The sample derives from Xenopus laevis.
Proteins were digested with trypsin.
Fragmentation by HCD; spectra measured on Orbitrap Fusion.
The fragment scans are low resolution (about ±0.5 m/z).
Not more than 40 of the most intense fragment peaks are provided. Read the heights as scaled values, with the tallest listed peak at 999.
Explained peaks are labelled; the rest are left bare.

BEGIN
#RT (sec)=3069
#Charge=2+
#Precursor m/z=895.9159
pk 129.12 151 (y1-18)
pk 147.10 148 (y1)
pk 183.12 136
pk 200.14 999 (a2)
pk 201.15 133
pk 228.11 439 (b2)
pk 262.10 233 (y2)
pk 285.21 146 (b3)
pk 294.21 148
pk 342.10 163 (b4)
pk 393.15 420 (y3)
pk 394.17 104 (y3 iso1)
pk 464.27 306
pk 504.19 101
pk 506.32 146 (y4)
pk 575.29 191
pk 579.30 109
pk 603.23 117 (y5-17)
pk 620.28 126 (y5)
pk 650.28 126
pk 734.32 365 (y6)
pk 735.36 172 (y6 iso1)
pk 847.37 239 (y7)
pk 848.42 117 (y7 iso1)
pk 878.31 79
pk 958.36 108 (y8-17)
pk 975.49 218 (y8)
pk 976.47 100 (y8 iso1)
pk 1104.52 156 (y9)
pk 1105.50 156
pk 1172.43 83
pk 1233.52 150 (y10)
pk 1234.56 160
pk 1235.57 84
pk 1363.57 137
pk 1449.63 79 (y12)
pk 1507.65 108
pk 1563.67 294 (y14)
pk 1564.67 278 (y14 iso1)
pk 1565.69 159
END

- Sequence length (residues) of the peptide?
  It has 16 residues.

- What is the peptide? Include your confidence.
  * NLGGSEEEQINNIMDK	confident, 99%